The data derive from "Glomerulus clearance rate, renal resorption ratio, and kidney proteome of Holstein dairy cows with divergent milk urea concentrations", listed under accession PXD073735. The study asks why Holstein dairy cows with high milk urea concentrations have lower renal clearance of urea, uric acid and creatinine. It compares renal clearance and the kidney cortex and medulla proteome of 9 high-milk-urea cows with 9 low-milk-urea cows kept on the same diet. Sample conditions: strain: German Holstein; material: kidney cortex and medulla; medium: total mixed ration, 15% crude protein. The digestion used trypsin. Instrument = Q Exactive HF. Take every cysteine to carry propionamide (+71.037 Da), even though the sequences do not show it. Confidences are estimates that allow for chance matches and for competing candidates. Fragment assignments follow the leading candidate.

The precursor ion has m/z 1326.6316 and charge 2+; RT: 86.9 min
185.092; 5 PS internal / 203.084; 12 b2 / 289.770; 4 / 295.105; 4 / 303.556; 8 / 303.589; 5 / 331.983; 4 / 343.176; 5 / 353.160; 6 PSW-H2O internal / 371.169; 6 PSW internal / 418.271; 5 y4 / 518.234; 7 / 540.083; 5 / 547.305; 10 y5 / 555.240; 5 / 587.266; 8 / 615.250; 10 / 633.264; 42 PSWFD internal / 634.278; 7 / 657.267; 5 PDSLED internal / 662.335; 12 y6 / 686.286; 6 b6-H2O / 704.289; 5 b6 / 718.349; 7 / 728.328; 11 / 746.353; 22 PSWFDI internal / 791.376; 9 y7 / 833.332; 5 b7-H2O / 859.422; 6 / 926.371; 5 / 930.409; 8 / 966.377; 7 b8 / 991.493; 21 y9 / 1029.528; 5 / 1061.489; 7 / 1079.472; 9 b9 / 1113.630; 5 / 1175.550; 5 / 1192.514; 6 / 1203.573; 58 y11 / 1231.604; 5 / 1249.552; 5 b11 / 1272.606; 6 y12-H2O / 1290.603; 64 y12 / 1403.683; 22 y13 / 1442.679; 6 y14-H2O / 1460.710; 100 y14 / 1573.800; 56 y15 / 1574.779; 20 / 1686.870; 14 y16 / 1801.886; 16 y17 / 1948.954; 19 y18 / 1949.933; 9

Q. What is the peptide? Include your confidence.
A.
1. MAMPSWFDIIGLSPDSLEDETGIK, probability 0.99